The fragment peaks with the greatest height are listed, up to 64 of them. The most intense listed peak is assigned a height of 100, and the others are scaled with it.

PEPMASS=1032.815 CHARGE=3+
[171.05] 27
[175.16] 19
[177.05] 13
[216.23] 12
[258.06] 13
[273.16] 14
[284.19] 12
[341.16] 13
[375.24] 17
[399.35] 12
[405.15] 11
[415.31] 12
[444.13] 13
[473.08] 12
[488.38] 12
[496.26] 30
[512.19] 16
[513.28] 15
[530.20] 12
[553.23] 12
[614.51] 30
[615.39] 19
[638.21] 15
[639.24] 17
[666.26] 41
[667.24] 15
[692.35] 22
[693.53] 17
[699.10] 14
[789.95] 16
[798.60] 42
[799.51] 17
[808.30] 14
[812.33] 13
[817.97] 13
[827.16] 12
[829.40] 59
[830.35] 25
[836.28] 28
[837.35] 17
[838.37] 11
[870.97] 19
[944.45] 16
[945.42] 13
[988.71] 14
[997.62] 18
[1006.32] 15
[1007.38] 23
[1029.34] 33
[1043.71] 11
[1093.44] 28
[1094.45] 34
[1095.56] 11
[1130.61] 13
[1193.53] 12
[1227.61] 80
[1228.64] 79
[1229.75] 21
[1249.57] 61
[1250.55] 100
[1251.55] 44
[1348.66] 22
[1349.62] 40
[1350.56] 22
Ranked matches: no confident match
Measured neutral mass: 3095.423 Da

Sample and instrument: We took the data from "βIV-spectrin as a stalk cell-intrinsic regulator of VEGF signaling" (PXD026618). The biological material was derived from Mus musculus. The sample: material: endothelial cells. MS instrument: Orbitrap Fusion Lumos. MS2 resolution: low (0.5 m/z tolerance).